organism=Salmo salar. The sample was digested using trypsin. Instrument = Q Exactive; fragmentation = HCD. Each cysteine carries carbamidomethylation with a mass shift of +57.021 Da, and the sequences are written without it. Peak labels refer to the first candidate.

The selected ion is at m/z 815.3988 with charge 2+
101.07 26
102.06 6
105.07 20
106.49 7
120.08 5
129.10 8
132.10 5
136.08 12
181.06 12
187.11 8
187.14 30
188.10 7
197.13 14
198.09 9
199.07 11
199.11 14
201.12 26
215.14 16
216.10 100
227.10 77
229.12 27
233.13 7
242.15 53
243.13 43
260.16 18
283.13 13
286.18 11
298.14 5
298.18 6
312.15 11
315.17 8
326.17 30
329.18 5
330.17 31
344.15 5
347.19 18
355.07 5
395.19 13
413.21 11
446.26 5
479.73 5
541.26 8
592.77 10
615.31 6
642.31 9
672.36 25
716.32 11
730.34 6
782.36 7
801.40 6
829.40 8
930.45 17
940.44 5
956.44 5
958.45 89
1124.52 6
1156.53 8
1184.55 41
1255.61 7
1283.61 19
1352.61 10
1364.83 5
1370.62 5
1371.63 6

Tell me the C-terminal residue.
That is leucine or isoleucine (L/I).

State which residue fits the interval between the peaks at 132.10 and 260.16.
Gap of 128.06 observed, consistent with residue mass 128.06 for glutamine (Q).

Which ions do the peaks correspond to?
132.10 y1 +L | 260.16 y2 +Q | 347.19 y3 +S | 446.26 y4 +V | 672.36 y6 +PE | 801.40 y7 +E | 229.12 b2 +VE | 344.15 b3 +D | 716.32 b6 +TDR | 829.40 b7 +L | 958.45 b8 +E | 479.73 b8 2+ | 1184.55 b10 +PE | 592.77 b10 2+ | 1283.61 b11 +V | 642.31 b11 2+ | 242.15 y2-H2O | 243.13 y2-NH3 | 329.18 y3-H2O | 330.17 y3-NH3 | 940.44 b8-H2O | 1352.61 b12-H2O | 201.12 a2 | 930.45 a8 | 1255.61 a11 | 187.11 int(VS) | 188.10 int(SQ-CO) | 198.09 int(SQ-H2O) | 199.11 int(EP-CO) | 216.10 int(SQ) | 227.10 int(EP) | 315.17 int(VSQ) | 326.17 int(PEV) | 413.21 int(PEVS) | 541.26 int(PEVSQ) | 101.07 immonium Q | 102.06 immonium E

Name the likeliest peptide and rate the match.
VEDTDRLEPEVSQL
Estimated probability: 99%

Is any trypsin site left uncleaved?
Cleavage did not occur after R6; the total is 1.

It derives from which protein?
Lectin (LOC106597314, A0A1S3QVR5), residues 182 to 195.

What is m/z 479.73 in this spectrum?
Ion b8 2+ is the peak at m/z 479.73: the first 8 residues (VEDTDRLE), charge 2+.

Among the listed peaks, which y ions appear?
y1, y2, y3, y4, y6 and y7.